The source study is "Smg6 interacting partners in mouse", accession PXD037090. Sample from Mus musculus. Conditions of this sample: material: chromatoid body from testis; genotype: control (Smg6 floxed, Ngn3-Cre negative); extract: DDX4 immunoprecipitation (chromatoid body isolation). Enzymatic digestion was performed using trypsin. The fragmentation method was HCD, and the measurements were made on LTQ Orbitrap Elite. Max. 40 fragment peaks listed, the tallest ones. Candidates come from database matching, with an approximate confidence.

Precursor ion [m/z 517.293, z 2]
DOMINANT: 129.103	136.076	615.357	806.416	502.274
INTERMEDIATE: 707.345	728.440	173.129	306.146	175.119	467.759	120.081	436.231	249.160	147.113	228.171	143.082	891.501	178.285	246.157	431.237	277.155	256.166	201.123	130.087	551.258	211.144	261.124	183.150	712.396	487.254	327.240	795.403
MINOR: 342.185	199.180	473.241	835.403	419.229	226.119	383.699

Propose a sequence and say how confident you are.
AAYLLAQQR
Reliability: very high

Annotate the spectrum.
136.08 (Imm-Y), 143.08 (b(2)), 175.12 (y(1)), 306.15 (b(3)), 419.23 (b(4)), 431.24 (y(3)), 502.27 (y(4)), 615.36 (y(5)), 728.44 (y(6)), 891.50 (y(7))

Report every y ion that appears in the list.
y1, y3, y4, y5, y6 and y7.

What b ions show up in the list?
b2, b3 and b4.